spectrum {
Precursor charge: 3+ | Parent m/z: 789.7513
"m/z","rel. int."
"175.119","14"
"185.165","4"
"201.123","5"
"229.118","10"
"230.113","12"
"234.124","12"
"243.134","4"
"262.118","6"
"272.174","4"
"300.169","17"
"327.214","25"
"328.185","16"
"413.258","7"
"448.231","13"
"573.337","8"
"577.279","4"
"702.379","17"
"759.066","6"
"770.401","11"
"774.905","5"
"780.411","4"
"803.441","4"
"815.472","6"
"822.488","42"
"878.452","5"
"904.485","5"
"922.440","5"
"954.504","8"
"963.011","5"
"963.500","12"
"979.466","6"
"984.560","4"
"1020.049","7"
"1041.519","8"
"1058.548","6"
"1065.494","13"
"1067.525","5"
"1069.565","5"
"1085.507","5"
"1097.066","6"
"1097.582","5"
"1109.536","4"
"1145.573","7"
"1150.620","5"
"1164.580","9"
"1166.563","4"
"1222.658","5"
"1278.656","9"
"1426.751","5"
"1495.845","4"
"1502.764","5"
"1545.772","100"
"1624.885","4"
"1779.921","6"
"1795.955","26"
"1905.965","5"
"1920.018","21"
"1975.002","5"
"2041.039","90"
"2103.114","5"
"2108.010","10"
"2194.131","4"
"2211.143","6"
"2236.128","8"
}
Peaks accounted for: none made
Suggested sequence: unassigned
Observed mass: 2366.232 Da

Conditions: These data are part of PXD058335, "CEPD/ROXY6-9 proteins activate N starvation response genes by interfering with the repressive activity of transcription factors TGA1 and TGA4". Sample organism: Arabidopsis thaliana. Roots labeled with 150 µM biotin for 1 h; streptavidin bead enrichment of biotinylated proteins, SDS-PAGE in-gel trypsin digest, C18 StageTip cleanup; nanoLC-MS/MS on Q Exactive HF, DDA top10 HCD. Experimental condition: strain: Col-0; material: root; treatment: biotin 150 µM, 1 h; extract: streptavidin pull-down of biotinylated proteins. Proteolysis was carried out with trypsin. Recorded on Q Exactive HF. Peaks come from MaxQuant's processed lists, in which most multiply charged fragments are given as 1+.